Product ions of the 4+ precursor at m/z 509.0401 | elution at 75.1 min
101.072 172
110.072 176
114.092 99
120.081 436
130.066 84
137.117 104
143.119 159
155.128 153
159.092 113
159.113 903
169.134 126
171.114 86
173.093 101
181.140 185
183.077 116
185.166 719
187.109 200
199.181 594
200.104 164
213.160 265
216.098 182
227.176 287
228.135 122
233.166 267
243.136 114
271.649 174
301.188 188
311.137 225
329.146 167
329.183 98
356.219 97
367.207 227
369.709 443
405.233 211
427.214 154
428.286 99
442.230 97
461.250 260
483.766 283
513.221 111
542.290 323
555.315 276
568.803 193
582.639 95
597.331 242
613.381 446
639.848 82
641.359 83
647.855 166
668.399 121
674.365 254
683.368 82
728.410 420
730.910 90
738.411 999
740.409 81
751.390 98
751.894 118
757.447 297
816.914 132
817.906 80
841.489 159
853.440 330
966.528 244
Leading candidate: LLEAQIATGGIIDPVHSHR[+6.0201]
Probability: 99%
Competing matches: none in contention
Calculated monoisotopic mass: 2032.1161 Da
Mass error: +7.5 ppm
Intensity explained: 52%
Neutral mass: 2032.131 Da
Labelled peaks:
738.411	y6
199.181	a2
369.709	y6++
853.440	y7
542.290	y4
227.176	b2
483.766	y8++
555.315	b5
674.365	y13-H2O++
966.528	y8
597.331	y11++
311.137	int(EAQ-H2O)
405.233	y3
181.140	y1
216.098	int(TGG)
110.072	immonium H
271.649	y4++
101.072	immonium Q
329.146	int(EAQ)
647.855	y12++
200.104	int(AQ)
143.119	int(GI-CO)
228.135	int(GGI)
668.399	b6
243.136	int(LE)
173.093	int(AT)
329.183	int(TGGI)
356.219	b3
442.230	int(LEAQ)
730.910	y14-H2O++
171.114	int(GI)
641.359	y5
683.368	y13++

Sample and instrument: The analysed material came from Homo sapiens. Experimental condition: strain: SNU-16; material: cells; health: stomach cancer; fraction: fraction 6. Protease used: trypsin. Run on Q Exactive, fragmented with HCD.